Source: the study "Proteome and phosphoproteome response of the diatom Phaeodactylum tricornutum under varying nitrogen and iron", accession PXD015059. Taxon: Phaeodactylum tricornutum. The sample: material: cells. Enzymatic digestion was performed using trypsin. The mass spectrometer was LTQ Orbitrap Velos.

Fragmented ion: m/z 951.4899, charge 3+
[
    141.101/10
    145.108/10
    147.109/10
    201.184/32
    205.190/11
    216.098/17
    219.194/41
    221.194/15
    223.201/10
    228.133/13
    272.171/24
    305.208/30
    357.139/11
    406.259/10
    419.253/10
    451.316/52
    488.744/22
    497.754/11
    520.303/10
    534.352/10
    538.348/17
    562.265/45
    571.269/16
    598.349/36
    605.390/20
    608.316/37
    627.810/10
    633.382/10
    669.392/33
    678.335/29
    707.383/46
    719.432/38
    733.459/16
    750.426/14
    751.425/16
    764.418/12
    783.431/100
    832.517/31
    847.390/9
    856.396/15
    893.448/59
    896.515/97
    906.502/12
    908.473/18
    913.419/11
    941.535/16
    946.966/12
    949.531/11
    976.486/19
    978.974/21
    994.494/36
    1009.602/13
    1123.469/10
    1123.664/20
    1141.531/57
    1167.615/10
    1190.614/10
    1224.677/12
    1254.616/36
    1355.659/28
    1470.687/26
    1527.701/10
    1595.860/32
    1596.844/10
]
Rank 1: (+304.21)-TSDVGETM(+15.99)LTDGTTNIINAM(+15.99)K(+304.21)
How sure: 99%
PTMs: an iTRAQ 8-plex tag on the N-terminus, oxidation on M8, oxidation on M20 and an iTRAQ 8-plex tag on K21
Elemental formula: C104[13C]14H202N30[15N]2O44S2
Backbone bonds with an ion: 17 of 20
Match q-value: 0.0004
Organism: Phaeodactylum tricornutum
Precursor neutral mass: 2851.448 Da
Order not fixed by the main ion series: S2-D3, G5-E6, T14-N15
Ion assignments: 451.32: y1, 598.35: y2, 669.39: y3, 783.43: y4, 896.52: y5, 1009.60: y6, 1224.68: y8, 406.26: b1, 608.32: b3, 707.38: b4, 893.45: b6, 994.49: b7, 1141.53: b8, 1254.62: b9, 1355.66: b10, 1470.69: b11, 1527.70: b12, 534.35: y2-CH4SO, 605.39: y3-CH4SO, 719.43: y4-CH4SO, 832.52: y5-CH4SO, 976.49: b7-H2O, 1190.61: b9-CH4SO, 216.10: int TN, 228.13: int NI